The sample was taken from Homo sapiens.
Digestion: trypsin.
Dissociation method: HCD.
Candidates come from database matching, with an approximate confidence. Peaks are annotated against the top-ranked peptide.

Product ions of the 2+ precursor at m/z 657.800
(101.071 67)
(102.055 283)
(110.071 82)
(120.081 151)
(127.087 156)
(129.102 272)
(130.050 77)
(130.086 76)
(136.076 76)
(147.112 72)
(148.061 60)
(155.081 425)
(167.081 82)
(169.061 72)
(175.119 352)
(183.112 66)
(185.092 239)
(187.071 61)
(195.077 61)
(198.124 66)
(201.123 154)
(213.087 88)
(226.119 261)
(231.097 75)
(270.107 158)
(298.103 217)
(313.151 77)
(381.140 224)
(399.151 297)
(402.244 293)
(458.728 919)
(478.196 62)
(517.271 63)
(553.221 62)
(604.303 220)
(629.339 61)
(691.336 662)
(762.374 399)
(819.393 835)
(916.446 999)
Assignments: y1 +R at 175.119 | y3 +LN at 402.244 | y4 +D at 517.271 | y5 +S at 604.303 | y6 +S at 691.336 | y7 +A at 762.374 | y8 +G at 819.393 | y9 +P at 916.446 | y9^2+ at 458.728 | b2 +[-17.0265]-QG at 169.061 | b3 +E at 298.103 | b4 +T at 399.151 | b6 +PG at 553.221 | b4-18 at 381.140 | b5-18 at 478.196 | a3 at 270.107 | internal-PG-28 at 127.087 | internal-PG at 155.081 | internal-GE at 187.071 | internal-ET-18 at 213.087 | internal-PGA at 226.119 | internal-ET at 231.097 | internal-PGAS at 313.151 | immonium Q at 101.071 | immonium E at 102.055
Possible sequences:
#1 [-17.0265]-QGETPGASSDLNR (prob. 0.99)
Modifications: cyclisation to pyroglutamate on the N-terminus
Source protein: Laminin subunit alpha-1 (LAMA1, P25391)
Location: 2416-2428
Measured neutral mass: 1313.585 Da